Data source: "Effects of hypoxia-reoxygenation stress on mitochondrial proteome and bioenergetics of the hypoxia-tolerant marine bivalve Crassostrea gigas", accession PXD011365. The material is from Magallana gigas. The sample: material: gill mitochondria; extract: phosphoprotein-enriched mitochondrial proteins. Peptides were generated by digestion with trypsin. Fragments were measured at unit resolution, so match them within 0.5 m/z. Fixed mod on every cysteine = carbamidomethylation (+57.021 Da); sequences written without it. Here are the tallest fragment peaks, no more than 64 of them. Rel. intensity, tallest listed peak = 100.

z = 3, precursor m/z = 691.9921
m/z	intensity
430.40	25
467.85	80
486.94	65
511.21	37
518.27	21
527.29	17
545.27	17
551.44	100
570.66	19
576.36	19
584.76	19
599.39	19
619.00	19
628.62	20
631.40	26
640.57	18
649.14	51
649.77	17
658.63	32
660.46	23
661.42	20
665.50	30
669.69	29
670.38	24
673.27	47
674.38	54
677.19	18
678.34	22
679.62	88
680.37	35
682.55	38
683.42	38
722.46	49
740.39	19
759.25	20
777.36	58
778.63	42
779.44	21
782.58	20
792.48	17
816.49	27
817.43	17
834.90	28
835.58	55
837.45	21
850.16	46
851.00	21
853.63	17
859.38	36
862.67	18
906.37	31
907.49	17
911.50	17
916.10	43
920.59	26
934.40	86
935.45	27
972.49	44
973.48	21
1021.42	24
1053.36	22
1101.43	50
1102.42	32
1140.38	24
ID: SFQEWVEFSPYEIGMPK
Estimated confidence: 0.99
Mods: none
Molecular formula: C98H136N20O28S
Calculated mass: 2072.9554 Da
Share of listed intensity explained: 34%
Measured neutral mass: 2072.954 Da
Stretches of unproven order: S1-F2, Q3-W5, I13-M15, P16-K17
Matched peaks: 467.85 y8++ | 511.21 y9++ | 527.29 b8++ or y5-H2O | 545.27 y5 | 570.66 b9++ | 584.76 y10++ | 649.14 y11++ | 674.38 y6 | 678.34 b5 | 759.25 b6-H2O | 777.36 b6 | 837.45 y7 | 906.37 b7 | 907.49 b7 iso1 | 916.10 b15++ | 920.59 y15++ | 934.40 y8 | 935.45 y8 iso1 | 1021.42 y9 | 1053.36 b8 | 1140.38 b9